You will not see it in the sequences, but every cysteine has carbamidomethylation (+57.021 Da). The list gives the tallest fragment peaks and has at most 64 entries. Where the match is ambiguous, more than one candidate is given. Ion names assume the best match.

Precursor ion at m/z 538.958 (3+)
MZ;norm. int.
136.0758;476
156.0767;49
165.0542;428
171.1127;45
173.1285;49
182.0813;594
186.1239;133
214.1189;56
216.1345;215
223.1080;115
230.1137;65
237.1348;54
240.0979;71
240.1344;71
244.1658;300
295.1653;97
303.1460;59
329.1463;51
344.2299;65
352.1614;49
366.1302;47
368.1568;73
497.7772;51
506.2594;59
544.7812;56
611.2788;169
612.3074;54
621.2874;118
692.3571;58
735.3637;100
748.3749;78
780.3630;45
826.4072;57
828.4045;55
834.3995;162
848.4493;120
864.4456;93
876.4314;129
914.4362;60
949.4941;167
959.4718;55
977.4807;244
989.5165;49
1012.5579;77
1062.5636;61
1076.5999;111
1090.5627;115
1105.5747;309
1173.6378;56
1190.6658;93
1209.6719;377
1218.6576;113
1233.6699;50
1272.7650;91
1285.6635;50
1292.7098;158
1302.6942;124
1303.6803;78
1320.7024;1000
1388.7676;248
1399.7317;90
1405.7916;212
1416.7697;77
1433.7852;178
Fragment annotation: y1 +Y 182.0813, y2 +L 295.1653, y7 914.4362, y11 1399.7317, b2 +SK 216.1345, b3 +K 344.2299, b11 1320.7024, b12 +L 1433.7852, b11-H2O 1302.6942, b11-NH3 1303.6803, b12-NH3 1416.7697, a11 1292.7098, a12 1405.7916, Imm-Y 136.0758
Ranking:
  SKKTQKDRYGQLY (prob. 90%)
Monoisotopic mass: 1613.8526 Da | Explained intensity: 39% | Specificity: one end was not made by the enzyme | Residues whose order the peaks leave open: S1-K2, T4-K6, D7-Q11

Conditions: Sample from Caenorhabditis elegans. The sample: strain: syp-4::ha(ie29); gfp::cosa-1(meIs8); genotype: HA-tagged SYP-4, GFP-tagged COSA-1; material: meiotic nuclei from germline; time: young adult (48 hours after L1); medium: peptone-enriched nematode growth medium with E. coli OP50; treatment: bait: anti-HA antibody (SYP-4::HA); extract: anti-HA immunoprecipitation, in-gel digestion. Digestion: chymotrypsin.